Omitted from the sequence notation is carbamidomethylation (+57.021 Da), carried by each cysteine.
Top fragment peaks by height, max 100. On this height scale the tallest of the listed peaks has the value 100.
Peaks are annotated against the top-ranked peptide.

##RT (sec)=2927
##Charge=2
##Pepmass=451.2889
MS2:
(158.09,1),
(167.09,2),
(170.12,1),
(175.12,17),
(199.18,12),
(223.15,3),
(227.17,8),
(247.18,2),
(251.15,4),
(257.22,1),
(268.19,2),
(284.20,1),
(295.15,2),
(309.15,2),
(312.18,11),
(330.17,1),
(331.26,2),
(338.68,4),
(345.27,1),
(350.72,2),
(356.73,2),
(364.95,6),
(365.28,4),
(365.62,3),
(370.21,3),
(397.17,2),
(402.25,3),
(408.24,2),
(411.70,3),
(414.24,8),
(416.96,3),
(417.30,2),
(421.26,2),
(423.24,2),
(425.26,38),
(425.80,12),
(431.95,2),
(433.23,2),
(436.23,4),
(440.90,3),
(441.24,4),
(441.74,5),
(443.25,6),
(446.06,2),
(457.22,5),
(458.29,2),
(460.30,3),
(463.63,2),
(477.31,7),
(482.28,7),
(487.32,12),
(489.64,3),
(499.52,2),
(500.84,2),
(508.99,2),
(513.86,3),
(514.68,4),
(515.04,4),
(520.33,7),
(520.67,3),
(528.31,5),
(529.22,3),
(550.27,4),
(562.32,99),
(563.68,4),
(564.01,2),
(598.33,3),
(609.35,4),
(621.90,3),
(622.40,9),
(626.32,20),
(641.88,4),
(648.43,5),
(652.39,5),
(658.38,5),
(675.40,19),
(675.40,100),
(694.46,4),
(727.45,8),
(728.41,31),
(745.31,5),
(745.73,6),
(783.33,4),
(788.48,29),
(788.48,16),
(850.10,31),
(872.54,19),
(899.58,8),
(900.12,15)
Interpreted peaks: 158.09 is y1-NH3, 175.12 is y1, 199.18 is a2, 223.15 is int LH-CO, 227.17 is b2, 251.15 is int LH, 295.15 is y2-NH3, 312.18 is y2, 425.26 is y3, 562.32 is y4, 675.40 is y5, 727.45 is b6, 788.48 is y6
Best match: LLLHIHR - high, 98%
PTMs: none; Calculated monoisotopic mass: 900.5658 Da; Intensity explained: 43%; Bond coverage: 6 of 6; Measured neutral mass: 900.563 Da

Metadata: Biological source: Physcomitrium patens. Protein cleavage by trypsin. What were the spectra measured on? LTQ Orbitrap Velos.